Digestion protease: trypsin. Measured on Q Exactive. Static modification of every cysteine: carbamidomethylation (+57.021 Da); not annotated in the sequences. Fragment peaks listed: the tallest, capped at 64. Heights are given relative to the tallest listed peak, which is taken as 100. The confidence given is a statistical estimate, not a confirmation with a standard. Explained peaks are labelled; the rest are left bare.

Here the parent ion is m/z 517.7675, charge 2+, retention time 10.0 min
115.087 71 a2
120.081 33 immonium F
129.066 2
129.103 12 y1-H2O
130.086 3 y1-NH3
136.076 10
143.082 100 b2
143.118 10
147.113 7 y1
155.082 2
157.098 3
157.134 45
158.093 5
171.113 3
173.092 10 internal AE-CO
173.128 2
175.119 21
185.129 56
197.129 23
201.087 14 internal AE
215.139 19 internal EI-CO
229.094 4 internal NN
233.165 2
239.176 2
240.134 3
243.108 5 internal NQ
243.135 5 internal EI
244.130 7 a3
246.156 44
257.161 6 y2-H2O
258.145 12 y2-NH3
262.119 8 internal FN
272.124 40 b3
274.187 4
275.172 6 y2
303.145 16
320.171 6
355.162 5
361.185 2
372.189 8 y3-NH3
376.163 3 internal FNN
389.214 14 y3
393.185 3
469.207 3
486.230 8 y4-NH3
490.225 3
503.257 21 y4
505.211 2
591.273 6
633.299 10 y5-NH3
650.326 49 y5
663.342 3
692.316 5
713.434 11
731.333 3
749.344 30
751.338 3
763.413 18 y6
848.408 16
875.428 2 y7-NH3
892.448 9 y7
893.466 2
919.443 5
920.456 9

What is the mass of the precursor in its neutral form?
1033.520 Da, found by subtracting 1.00728 from the m/z and multiplying the difference by 2.

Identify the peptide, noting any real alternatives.
AAEIFNNQK - 0.99

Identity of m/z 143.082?
For m/z 143.082, the assignment is b2: the first 2 residues (AA), charge 1+.